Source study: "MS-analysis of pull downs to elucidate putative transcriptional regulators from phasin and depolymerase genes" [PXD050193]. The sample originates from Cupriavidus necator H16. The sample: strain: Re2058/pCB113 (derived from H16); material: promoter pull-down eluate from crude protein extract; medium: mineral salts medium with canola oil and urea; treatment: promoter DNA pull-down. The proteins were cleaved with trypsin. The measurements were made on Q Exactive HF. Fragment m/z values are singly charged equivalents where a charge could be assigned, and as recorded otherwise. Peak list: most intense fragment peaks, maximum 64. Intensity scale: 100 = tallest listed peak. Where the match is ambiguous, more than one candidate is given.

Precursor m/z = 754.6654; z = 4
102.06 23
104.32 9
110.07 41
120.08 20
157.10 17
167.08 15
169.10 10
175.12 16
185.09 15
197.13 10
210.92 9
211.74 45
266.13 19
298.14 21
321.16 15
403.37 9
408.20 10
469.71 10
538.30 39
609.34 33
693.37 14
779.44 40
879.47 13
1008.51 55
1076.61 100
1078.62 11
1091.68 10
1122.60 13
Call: EAGRPLSPAEILAAAQHQVPSLGLATVYR (90%)
Modified residues: none
Molecular formula: C134H219N39O40
Theoretical neutral mass: 3014.6302 Da
Precursor mass error: +0.8 ppm
Intensity explained: 79%
Bond coverage: 7 of 28
Source protein: Ferric uptake regulation protein (fur, Q0K348)
Protein positions: 17-45
Species: Cupriavidus necator
Measured neutral mass: 3014.632 Da
Residues whose order the peaks leave open: E1-A9, I11-V19, P20-L22, G23-L24, T26-Y28
Annotation: 102.06 a1 | 110.07 imm. H | 157.10 internal SP-28 | 167.08 internal SP-18 | 169.10 internal PA | 175.12 y1 | 185.09 internal SP | 197.13 internal VP | 266.13 internal QH | 298.14 internal PAE | 321.16 y2-17 | 408.20 internal AAQH | 538.30 y4 | 609.34 y5 | 693.37 b7-18 | 779.44 y7 | 879.47 b9 | 1008.51 b10 | 1076.61 y10